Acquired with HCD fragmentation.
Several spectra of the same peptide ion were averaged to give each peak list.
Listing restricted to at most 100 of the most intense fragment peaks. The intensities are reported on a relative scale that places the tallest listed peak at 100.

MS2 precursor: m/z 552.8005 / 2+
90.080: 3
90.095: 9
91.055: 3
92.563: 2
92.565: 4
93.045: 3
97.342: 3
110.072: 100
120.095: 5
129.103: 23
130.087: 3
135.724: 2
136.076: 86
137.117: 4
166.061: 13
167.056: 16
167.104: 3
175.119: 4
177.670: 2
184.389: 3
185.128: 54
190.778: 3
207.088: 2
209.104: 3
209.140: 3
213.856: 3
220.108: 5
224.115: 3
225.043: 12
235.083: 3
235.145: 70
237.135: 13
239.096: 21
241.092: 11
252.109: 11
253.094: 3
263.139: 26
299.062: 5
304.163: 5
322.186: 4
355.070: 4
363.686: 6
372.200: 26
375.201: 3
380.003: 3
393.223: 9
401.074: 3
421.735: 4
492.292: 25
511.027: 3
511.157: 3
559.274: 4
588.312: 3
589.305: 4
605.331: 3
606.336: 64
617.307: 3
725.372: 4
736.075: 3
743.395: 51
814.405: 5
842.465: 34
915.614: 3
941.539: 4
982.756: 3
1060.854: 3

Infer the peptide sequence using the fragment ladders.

Taking the precursor at m/z 552.8005 with its charge of 2+, we get a neutral mass of 1103.586 Da.

With water plus a proton (19.018) as the starting point, the y ladder from the C-terminus reads:
y1 185.128: +166.110 = R(+10.01)
y2 322.186: +137.058 = H
y3 393.223: +71.037 = A
y4 492.292: +99.069 = V
y5 606.336: +114.044 = N
y6 743.395: +137.059 = H
y7 842.465: +99.070 = V
y8 941.539: +99.074 = V
Last y -> MH+ (whole peptide): 163.05 = Y

The match is YVVHNVAHR(+10) (calculated mass 1103.586 Da).

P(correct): 0.99
Ion assignments: 110.072 -> immonium H | 136.076 -> immonium Y | 235.145 -> a2 | 606.336 -> y5 | 185.128 -> y1 | 743.395 -> y6 | 842.465 -> y7 | 263.139 -> b2 | 372.200 -> y6^2 | 492.292 -> y4 | 237.135 -> internal-VH | 252.109 -> internal-HN | 393.223 -> y3 | 363.686 -> y6-NH3^2 | 421.735 -> y7^2 | 322.186 -> y2 | 941.539 -> y8 | 589.305 -> y5-NH3 | 224.115 -> internal-HN-CO | 209.104 -> internal-AH | 209.140 -> internal-VH-CO